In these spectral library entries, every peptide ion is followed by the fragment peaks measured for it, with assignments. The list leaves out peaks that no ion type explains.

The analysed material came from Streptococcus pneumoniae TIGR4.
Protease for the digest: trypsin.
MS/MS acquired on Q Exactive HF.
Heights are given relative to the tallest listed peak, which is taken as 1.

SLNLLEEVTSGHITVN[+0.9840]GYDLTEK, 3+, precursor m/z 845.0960
  183.113[0.135] b2-H2O
  195.087[0.082] internal-GH
  200.139[0.490] internal-LN-CO
  201.122[0.671] b2
  228.134[0.341] internal-LN
  243.134[0.161] internal-LE
  258.146[0.164] y2-H2O
  259.092[0.124] internal-EE
  276.158[0.147] y2
  282.119[0.074] internal-SGH
  297.156[0.089] b3-H2O
  315.166[1.000] b3
  341.221[0.225] internal-LNL
  358.161[0.064] internal-EEV
  372.177[0.141] internal-LEE
  377.204[0.391] y3
  400.259[0.189] a4
  410.243[0.122] b4-H2O
  411.226[0.075] b4-NH3
  428.251[0.362] b4
  451.149[0.080] internal-N[+0.9840]GYD
  490.289[0.342] y4
  524.309[0.063] b5-NH3
  605.321[0.143] y5
  724.358[0.091] y13 2+
  768.371[0.094] y6
  825.400[0.501] y7
  922.430[0.081] y8-H2O
  932.457[0.068] y17 2+
  940.426[0.625] y8
  988.470[0.072] y18-NH3 2+
  996.970[0.100] y18 2+
  1039.499[0.188] y9
  1053.516[0.219] y19 2+
  1122.526[0.075] y10-H2O
  1140.547[0.509] y10
  1253.622[0.196] y11
  1390.676[0.098] y12
  1447.689[0.117] y13
  1534.735[0.089] y14
  1635.770[0.106] y15
Est. probability: 99%

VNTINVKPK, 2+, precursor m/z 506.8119
  72.081[1.000] immonium V
  86.097[0.197] immonium L/I
  87.056[0.071] immonium N
  129.102[0.710] y1-H2O
  147.113[0.207] y1
  186.123[0.268] a2
  214.121[0.638] b2
  226.157[0.160] y2-H2O
  244.166[0.456] y2
  297.156[0.146] b3-H2O
  315.167[0.158] b3
  327.201[0.081] internal-INV
  329.181[0.248] internal-NTI
  342.214[0.073] internal-NVK
  372.260[0.193] y3
  400.256[0.119] y7 2+
  428.248[0.113] b4
  443.228[0.062] internal-NTIN
  448.267[0.074] y8-H2O 2+
  448.769[0.089] y8-NH3 2+
  471.329[0.058] y4
  542.287[0.055] b5
  585.372[0.324] y5
  698.463[0.114] y6
  799.507[0.122] y7
Est. probability: 99%

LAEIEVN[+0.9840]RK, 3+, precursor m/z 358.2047
  86.097[1.000] immonium L/I
  102.055[0.140] immonium E
  112.086[0.067] immonium R-NH3
  129.101[0.082] y1-H2O
  147.113[0.064] y1
  157.134[0.146] a2
  185.128[0.076] b2
  303.214[0.158] y2
  314.174[0.062] b3
  418.238[0.132] y3
  435.732[0.089] y7-H2O 2+
  517.309[0.248] y4
  628.339[0.071] y5-H2O
  646.353[0.262] y5
  759.438[0.066] y6
Est. probability: 99%